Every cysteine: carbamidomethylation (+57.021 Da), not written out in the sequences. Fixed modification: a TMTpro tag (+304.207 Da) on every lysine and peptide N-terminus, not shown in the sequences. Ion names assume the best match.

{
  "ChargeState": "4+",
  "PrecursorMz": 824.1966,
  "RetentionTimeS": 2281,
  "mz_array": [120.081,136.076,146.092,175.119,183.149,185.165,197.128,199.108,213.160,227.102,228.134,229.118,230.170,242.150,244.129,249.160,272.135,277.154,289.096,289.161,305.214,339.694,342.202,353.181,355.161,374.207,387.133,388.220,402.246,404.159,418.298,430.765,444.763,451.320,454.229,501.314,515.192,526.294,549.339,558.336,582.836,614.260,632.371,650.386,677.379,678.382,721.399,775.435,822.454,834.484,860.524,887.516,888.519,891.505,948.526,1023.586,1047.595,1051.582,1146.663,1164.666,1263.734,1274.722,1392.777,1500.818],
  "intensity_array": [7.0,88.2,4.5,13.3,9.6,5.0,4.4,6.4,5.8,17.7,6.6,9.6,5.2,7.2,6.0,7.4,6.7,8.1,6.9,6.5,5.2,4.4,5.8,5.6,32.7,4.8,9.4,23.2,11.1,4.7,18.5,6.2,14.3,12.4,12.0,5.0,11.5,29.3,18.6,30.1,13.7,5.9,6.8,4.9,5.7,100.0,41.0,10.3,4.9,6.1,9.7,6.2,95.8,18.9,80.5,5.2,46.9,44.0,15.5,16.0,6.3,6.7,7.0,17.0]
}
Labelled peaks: y1 +R 175.119; y2 +N 289.161; y3 +L 402.246; y4 +V 501.314; y5 +G 558.336; y6 +Y 721.399; y7 +I 834.484; y8 +G 891.505; y9 +G 948.526; y10 +V 1047.595; y11 +V 1146.663; y12 +Q 1274.722; y14 +PE 1500.818; b1 +L 418.298; b2 +M 549.339; b3 +E 678.382; b4 +P 775.435; b5 +I 888.519; b6 +Y 1051.582; b7 +L 1164.666; b8 +V 1263.734; b9 +E 1392.777; y2-NH3 272.135; a3 650.386; a5 860.524; a6 1023.586; int. LV-CO 185.165; int. EP-CO 199.108; int. LV 213.160; int. EP 227.102; int. QV 228.134; int. VE 229.118; int. IQ 242.150; int. IY-CO 249.160; int. IY 277.154; int. QC 289.096; int. LVE 342.202; int. PEQ 355.161; int. PIY 374.207; int. CPE 387.133; int. PEQV 454.229; int. QCPE 515.192; immonium Y 136.076; tag ion 305.214
Best candidate: LMEPIYLVEIQCPEQVVGGIYGVLNR (high)
Matched intensity: 83%
Backbone bonds with an ion: 22 of 25
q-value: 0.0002
Taxon: Mus musculus
Observed mass: 3292.757 Da
Stretches of unproven order: I10-C12, P13-E14

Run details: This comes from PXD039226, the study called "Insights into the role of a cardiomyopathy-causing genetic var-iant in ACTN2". The sample was obtained from Mus musculus. The study asks how the cardiomyopathy-causing Actn2 p.Met228Thr missense variant affects the developing heart, using homozygous mouse embryos, which die before birth. Ventricles from wild-type and homozygous E15.5 embryos (6 per group) were compared by TMT-labelled quantitative proteomics, multiplexed in a single run. E15.5 ventricular samples prepared and TMTpro 16-plex labelled with the EasyPep mini MS sample prep kit; LC-MS/MS on a Q Exactive HF; Proteome Discoverer 2.2 search against UniProt at 5% FDR. Proteins were digested with trypsin. Instrument used: Q Exactive HF.